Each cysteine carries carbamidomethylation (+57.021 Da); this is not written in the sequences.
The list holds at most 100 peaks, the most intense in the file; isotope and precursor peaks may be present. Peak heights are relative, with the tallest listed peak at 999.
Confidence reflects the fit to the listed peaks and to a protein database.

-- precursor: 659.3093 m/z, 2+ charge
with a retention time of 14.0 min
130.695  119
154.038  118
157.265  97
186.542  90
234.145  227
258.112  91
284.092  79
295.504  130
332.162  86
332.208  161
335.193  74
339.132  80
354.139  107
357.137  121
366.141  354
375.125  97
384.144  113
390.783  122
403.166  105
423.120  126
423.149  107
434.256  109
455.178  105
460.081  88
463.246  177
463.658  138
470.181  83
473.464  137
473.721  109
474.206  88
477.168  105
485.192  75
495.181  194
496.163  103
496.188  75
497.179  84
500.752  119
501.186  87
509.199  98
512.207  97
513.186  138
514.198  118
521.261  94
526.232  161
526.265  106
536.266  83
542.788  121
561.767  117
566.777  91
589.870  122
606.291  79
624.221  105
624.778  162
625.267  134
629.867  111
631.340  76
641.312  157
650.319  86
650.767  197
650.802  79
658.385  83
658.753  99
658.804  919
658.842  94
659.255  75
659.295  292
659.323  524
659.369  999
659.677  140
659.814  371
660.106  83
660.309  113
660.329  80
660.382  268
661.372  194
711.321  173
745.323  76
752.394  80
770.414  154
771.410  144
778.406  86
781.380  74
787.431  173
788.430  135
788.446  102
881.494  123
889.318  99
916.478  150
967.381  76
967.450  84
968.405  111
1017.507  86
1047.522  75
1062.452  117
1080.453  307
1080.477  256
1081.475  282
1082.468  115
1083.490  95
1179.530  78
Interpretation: EGNTEQPVQTSK [90%]
Modifications: none; Chemical formula: C53H88N16O23; Calculated mass: 1316.6208 Da; Bond coverage: 6 of 11; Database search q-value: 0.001; Protein match: REST corepressor 3 (RCOR3, Q9P2K3); Protein positions: 182-193
Explained peaks: 234.15 is y2 | 284.09 is b3-17 | 335.19 is y3 | 463.25 is y4 | 500.75 is y9-17(2+) | 513.19 is b5-18 | 650.32 is p-18(2+) | 650.80 is p-17(2+) | 770.41 is y7-17 | 787.43 is y7 | 788.43 is y7+i | 916.48 is y8 | 1017.51 is y9

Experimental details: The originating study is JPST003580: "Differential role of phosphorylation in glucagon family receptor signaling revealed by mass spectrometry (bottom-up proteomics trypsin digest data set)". The sample originates from Homo sapiens. Digestion: trypsin.